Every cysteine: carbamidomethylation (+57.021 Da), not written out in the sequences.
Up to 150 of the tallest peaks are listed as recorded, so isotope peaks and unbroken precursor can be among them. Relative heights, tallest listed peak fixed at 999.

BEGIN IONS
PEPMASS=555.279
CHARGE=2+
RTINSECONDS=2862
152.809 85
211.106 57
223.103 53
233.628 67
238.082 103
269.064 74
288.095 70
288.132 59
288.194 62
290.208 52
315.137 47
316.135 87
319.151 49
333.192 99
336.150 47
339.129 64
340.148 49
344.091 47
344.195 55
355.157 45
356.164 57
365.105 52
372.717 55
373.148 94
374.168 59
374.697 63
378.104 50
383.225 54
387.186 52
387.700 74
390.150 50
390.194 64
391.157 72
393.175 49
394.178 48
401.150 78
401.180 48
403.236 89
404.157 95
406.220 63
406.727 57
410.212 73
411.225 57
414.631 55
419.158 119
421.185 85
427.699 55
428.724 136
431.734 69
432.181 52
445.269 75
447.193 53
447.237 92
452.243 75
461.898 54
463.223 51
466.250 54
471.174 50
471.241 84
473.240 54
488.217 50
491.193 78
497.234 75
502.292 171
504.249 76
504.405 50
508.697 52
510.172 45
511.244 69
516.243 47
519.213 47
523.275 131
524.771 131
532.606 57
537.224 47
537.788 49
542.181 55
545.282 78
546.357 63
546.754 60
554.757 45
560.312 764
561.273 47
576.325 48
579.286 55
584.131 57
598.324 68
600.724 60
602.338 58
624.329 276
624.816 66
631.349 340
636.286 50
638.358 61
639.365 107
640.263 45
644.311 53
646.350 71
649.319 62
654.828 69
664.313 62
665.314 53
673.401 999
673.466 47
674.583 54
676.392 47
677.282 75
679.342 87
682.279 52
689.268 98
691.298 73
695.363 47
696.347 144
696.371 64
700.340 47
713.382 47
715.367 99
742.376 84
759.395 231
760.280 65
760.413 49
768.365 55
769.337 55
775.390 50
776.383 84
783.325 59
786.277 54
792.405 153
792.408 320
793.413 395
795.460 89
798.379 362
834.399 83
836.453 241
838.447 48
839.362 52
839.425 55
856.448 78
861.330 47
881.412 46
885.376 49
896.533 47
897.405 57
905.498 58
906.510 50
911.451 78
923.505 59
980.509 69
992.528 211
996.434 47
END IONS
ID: EGSYLINASR
Confidence: 0.99
Mods: none; Calculated monoisotopic mass: 1108.5513 Da; Intensity explained: 19%; Cleavages seen: 7 of 9; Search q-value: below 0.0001; Source protein: Putative D-3-phosphoglycerate dehydrogenase (SPCC364.07, P87228); Measured neutral mass: 1108.543 Da
Annotated peaks:
333.19  y3
419.16  b4-H2O
447.24  y4
560.31  y5
673.40  y6
836.45  y7
905.50  y8-H2O
923.51  y8
980.51  y9

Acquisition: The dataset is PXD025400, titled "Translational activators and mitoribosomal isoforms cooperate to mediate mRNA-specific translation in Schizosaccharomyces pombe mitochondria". The sample was prepared from Schizosaccharomyces pombe 927. Recorded for this sample: material: mitochondria; extract: anti-cMyc immunoprecipitate. The protease used was trypsin. Run on timsTOF Pro.